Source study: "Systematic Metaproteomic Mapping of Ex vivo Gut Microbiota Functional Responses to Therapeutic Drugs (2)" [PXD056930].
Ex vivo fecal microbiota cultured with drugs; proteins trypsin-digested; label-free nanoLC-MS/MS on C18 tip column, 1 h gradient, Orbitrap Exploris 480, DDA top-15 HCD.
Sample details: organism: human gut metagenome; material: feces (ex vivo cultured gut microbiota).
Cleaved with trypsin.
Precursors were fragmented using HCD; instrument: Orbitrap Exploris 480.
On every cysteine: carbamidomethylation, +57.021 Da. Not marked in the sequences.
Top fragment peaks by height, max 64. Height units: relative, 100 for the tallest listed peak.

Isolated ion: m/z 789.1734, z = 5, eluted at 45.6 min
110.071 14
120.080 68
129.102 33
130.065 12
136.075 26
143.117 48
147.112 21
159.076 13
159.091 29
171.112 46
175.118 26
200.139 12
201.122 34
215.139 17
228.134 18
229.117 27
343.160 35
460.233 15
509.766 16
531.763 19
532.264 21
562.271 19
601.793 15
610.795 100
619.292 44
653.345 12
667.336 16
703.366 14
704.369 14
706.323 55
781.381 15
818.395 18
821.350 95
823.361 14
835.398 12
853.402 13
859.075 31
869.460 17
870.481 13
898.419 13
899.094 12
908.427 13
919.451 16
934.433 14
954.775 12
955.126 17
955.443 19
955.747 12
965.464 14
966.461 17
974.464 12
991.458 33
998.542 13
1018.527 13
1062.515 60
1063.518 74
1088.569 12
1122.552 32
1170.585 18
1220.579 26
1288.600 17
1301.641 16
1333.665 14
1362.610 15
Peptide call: VATDINEHVDDINKACDLHLTEAFASAGLDSGSNWR
Match probability: 90%
Lower-ranked matches: n/a
Elemental formula: C167H257N49O60S
Calculated mass: 3940.8286 Da
Share of listed intensity explained: 54%
Bonds covered: 13 of 35
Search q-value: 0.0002
Residues the ladder does not order: V1-A2, T3-A15, D17-E22, A25-A27, S33-W35
Ions assigned: 610.795 [y12^2] | 821.350 [y7] | 120.080 [imm F] | 706.323 [y6] | 143.117 [a2] | 171.112 [b2] | 619.292 [y5] | 343.160 [internal DIN] | 201.122 [internal DI-CO] | 991.458 [y9] | 859.075 [b23^3] | 159.091 [imm W] | 229.117 [internal DI] | 1220.579 [y12] | 175.118 [y1] | 562.271 [y4] | 228.134 [internal IN] | 818.395 [b15^2] | 215.139 [internal LT] | 110.071 [imm H] | 934.433 [y8] | 159.076 [internal AS] | 898.419 [b16^2] | 835.398 [b22^3] | 200.139 [internal KA]